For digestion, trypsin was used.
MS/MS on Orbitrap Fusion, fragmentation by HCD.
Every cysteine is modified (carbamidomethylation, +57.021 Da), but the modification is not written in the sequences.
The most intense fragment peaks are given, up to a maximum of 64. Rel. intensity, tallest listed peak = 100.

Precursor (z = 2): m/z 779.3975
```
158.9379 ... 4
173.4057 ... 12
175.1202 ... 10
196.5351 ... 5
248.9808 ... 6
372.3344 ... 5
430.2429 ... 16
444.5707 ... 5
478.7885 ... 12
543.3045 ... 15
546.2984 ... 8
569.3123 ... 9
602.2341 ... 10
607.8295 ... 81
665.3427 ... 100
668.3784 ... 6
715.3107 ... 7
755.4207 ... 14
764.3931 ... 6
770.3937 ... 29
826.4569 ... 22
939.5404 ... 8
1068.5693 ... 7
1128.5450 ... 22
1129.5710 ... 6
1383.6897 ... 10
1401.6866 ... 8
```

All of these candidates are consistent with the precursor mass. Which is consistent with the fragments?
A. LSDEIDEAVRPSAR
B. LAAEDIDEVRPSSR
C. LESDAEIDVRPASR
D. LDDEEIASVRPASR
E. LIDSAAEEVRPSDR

D; LDDEEIASVRPASR.

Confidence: almost certain, 99%
Ion assignments: y1 at 175.12; y4 at 430.24; y9(2+) at 478.79; y10(2+) at 543.30; y5-NH3 at 569.31; b5 at 602.23; y11(2+) at 607.83; y12(2+) at 665.34; y6-NH3 at 668.38; b6 at 715.31; y7-NH3 at 755.42; precursor-H2O(2+) at 770.39; y8-NH3 at 826.46; y9-NH3 at 939.54; y10-NH3 at 1068.57; b10 at 1128.55; b13 at 1383.69